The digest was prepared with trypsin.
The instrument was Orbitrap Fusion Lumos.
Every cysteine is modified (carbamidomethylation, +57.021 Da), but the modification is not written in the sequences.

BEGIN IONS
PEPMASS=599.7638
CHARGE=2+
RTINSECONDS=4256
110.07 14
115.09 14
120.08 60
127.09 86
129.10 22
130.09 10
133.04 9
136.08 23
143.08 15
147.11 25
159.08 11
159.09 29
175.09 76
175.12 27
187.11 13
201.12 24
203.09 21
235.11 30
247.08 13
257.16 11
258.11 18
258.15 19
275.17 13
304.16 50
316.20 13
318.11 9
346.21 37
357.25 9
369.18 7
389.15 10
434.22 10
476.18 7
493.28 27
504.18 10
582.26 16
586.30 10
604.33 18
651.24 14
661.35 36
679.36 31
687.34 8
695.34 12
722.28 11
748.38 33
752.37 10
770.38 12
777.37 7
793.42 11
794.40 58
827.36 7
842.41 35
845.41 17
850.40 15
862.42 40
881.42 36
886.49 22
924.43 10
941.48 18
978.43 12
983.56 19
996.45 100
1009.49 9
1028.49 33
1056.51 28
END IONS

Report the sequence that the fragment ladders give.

Precursor: m/z 599.7638; charge: 2+; neutral mass: 1197.513 Da.

y ladder, starting at 19.018 for water plus a proton, read from the C-terminus:
y1 147.11: +128.09 = K
y2 275.17: +128.06 = Q
y3 346.21: +71.04 = A
y4 493.28: +147.07 = F
y5 679.36: +186.08 = W
y7 881.42: +202.06 = a gap that fits A + M, or D + S (order open)
y8 996.45: +115.03 = D
Interval from the last y ion to the full peptide (MH+): 202.07 = a gap that fits A + M, or D + S (order open)

b series, reading in from the N-terminus, initial value a proton (1.007):
b2 203.09: +202.08 = a gap that fits A + M, or T + T (order open)
b3 318.11: +115.02 = D

Together the steps give [202.08]D[202.06]WFAQK, with each open stretch written as its mass.

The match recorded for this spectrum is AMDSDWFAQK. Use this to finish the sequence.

202.08 Da is AM, whose residues add up to 202.078.
202.06 Da is SD, whose residues add up to 202.059.
Whole peptide: calculated 1197.512 Da, measured 1197.513.

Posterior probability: 0.99
Explained peaks: y8 = 996.45; a2 = 175.09; imm(F) = 120.08; y3 = 346.21; y7 = 881.42; y5 = 679.36; imm(W) = 159.09; y4 = 493.28; y1 = 147.11; y1-H2O = 129.10; b2 = 203.09; y2-NH3 = 258.15; y2 = 275.17; y8-H2O = 978.43; y2-H2O = 257.16; y1-NH3 = 130.09; int SDW = 389.15; int DSDW = 504.18; b3 = 318.11; y6-NH3 = 777.37
Apparently also in the isolation window: VECQNHWFIYDER [z=3] - y1 = 175.12; y2 = 304.16; y4 = 582.26; y5 = 695.34; y6 = 842.41; y7 = 1028.49